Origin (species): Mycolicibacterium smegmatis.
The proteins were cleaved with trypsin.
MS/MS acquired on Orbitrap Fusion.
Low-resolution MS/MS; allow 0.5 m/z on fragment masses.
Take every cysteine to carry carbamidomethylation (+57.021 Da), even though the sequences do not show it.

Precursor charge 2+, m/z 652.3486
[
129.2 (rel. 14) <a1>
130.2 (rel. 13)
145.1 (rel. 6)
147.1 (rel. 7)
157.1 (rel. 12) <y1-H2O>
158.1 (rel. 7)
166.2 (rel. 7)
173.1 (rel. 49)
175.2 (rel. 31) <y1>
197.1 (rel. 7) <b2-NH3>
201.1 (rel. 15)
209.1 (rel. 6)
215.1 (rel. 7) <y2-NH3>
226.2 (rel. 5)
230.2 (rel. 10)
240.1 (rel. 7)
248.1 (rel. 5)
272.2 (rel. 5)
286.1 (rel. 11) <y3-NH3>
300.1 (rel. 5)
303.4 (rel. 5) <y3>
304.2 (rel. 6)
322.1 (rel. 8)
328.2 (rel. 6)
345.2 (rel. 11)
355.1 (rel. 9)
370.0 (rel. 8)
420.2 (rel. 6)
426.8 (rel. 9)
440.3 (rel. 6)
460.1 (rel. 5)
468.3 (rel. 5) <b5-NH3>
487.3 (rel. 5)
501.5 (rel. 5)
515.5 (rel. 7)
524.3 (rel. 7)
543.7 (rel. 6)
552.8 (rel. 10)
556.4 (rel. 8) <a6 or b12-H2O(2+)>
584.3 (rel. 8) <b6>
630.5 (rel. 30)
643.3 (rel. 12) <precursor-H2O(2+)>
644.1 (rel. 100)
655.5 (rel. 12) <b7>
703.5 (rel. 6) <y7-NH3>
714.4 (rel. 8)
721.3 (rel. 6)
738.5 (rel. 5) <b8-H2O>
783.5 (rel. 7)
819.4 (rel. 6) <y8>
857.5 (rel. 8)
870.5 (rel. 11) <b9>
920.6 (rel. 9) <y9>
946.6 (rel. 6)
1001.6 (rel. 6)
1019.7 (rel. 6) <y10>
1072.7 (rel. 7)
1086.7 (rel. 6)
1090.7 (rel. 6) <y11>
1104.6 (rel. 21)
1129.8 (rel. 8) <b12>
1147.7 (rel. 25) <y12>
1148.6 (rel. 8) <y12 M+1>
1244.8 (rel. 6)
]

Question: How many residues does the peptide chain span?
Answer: 13 residues.

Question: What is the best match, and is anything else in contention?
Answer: RGAVTVATNMAGR
Confidence in the match: 99%
Other contenders: none close